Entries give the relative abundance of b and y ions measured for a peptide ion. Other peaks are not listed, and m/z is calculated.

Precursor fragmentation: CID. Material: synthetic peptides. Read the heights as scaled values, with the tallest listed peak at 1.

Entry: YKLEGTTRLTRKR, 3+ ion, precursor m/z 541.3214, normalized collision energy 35
175.1190 = 0.13 [y_1]
230.1611 = 0.01 [y_3 2+]
292.1656 = 0.14 [b_2]
296.1605 = 0.01 [b_5 2+]
303.2139 = 0.02 [y_2]
337.2270 = 0.02 [y_5 2+]
346.6843 = 0.01 [b_6 2+]
397.2082 = 0.01 [b_7 2+]
405.2496 = 0.16 [b_3]
415.2776 = 0.01 [y_6 2+]
459.3150 = 0.01 [y_3]
465.8014 = 0.02 [y_7 2+]
475.2587 = 0.35 [b_8 2+]
516.3253 = 0.05 [y_8 2+]
534.2922 = 0.06 [b_4]
544.8360 = 0.05 [y_9 2+]
560.3627 = 0.01 [y_4]
582.3246 = 0.01 [b_10 2+]
591.3137 = 0.01 [b_5]
609.3573 = 0.43 [y_10 2+]
660.3751 = 0.18 [b_11 2+]
665.8993 = 1.00 [y_11 2+]
673.4468 = 0.01 [y_5]
692.3614 = 0.01 [b_6]
724.4226 = 0.38 [b_12 2+]
729.9468 = 0.10 [y_12 2+]
793.4091 = 0.01 [b_7]
829.5479 = 0.01 [y_6]
949.5101 = 0.01 [b_8]
1062.5942 = 0.01 [b_9]

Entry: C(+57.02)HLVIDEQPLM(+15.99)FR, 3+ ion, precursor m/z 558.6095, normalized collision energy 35
175.1190 = 0.01 [y_1]
235.1150 = 0.01 [y_3 2+]
298.0968 = 0.01 [b_2]
312.1703 = 0.01 [b_5 2+]
322.1874 = 0.05 [y_2]
340.1834 = 0.51 [y_5 2+]
369.6838 = 0.03 [b_6 2+]
404.2127 = 0.06 [y_6 2+]
411.1809 = 0.02 [b_3]
434.2051 = 0.16 [b_7 2+]
468.7340 = 0.03 [y_7 2+]
469.2228 = 0.08 [y_3]
498.2344 = 1.00 [b_8 2+]
510.2493 = 0.11 [b_4]
526.2475 = 0.05 [y_8 2+]
546.7607 = 0.11 [b_9 2+]
582.3068 = 0.06 [y_4]
582.7896 = 0.06 [y_9 2+]
603.3028 = 0.02 [b_10 2+]
623.3334 = 0.18 [b_5]
632.3237 = 0.01 [y_10 2+]
679.3596 = 0.99 [y_5]
688.8658 = 0.01 [y_11 2+]
738.3604 = 0.10 [b_6]
750.3547 = 0.05 [b_12 2+]
757.3952 = 0.01 [y_12 2+]
807.4182 = 0.03 [y_6]
867.4029 = 0.07 [b_7]
936.4608 = 0.01 [y_7]
995.4615 = 0.21 [b_8]
1051.4877 = 0.01 [y_8]

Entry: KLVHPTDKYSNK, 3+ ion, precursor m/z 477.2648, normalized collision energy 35
147.1128 = 0.02 [y_1]
171.1310 = 0.01 [b_3 2+]
174.5975 = 0.01 [y_3 2+]
239.6604 = 0.02 [b_4 2+]
242.1863 = 0.05 [b_2]
256.1292 = 0.01 [y_4 2+]
261.1557 = 0.01 [y_2]
288.1868 = 0.01 [b_5 2+]
320.1767 = 0.05 [y_5 2+]
338.7107 = 0.03 [b_6 2+]
341.2547 = 0.02 [b_3]
348.1878 = 0.02 [y_3]
377.6901 = 0.01 [y_6 2+]
396.2242 = 0.06 [b_7 2+]
428.2140 = 0.65 [y_7 2+]
460.2716 = 0.40 [b_8 2+]
476.7404 = 0.02 [y_8 2+]
478.3136 = 0.01 [b_4]
511.2511 = 0.10 [y_4]
541.8033 = 0.02 [b_9 2+]
545.2698 = 0.15 [y_9 2+]
585.3193 = 0.12 [b_10 2+]
594.8040 = 0.34 [y_10 2+]
639.3461 = 0.05 [y_5]
642.3408 = 0.48 [b_11 2+]
651.3461 = 1.00 [y_11 2+]
676.4141 = 0.01 [b_6]
754.3730 = 0.07 [y_6]
791.4410 = 0.02 [b_7]
855.4207 = 0.03 [y_7]
919.5359 = 0.01 [b_8]
952.4734 = 0.09 [y_8]
1082.5994 = 0.01 [b_9]
1089.5323 = 0.01 [y_9]

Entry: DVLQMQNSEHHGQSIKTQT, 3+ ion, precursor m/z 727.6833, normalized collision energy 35
215.1026 = 0.04 [b_2]
239.1370 = 0.01 [y_4 2+]
248.1241 = 0.01 [y_2]
328.1867 = 0.08 [b_3]
349.1718 = 0.01 [y_3]
403.2243 = 0.01 [y_7 2+]
431.7351 = 0.01 [y_8 2+]
456.2453 = 0.06 [b_4]
477.2667 = 0.04 [y_4]
500.2645 = 0.03 [y_9 2+]
568.7940 = 0.05 [y_10 2+]
587.2858 = 0.07 [b_5]
590.3508 = 0.04 [y_5]
633.3153 = 0.03 [y_11 2+]
660.2935 = 0.05 [b_11 2+]
676.8313 = 0.15 [y_12 2+]
677.3828 = 0.12 [y_6]
733.8528 = 0.03 [y_13 2+]
752.8335 = 0.07 [b_13 2+]
796.3495 = 0.03 [b_14 2+]
797.8820 = 0.23 [y_14 2+]
805.4414 = 0.03 [y_7]
829.3873 = 0.03 [b_7]
852.8915 = 0.05 [b_15 2+]
862.4629 = 0.06 [y_8]
863.4023 = 1.00 [y_15 2+]
916.4193 = 0.04 [b_8]
916.9390 = 0.21 [b_16 2+]
927.4316 = 0.47 [y_16 2+]
967.4629 = 0.05 [b_17 2+]
983.9736 = 0.49 [y_17 2+]
999.5218 = 0.03 [y_9]
1031.4922 = 0.03 [b_18 2+]
1033.5078 = 0.01 [y_18 2+]
1045.4619 = 0.01 [b_9]
1136.5807 = 0.01 [y_10]
1182.5208 = 0.01 [b_10]
1265.6233 = 0.01 [y_11]
1319.5797 = 0.01 [b_11]
1352.6553 = 0.01 [y_12]
1376.6012 = 0.01 [b_12]
1466.6982 = 0.01 [y_13]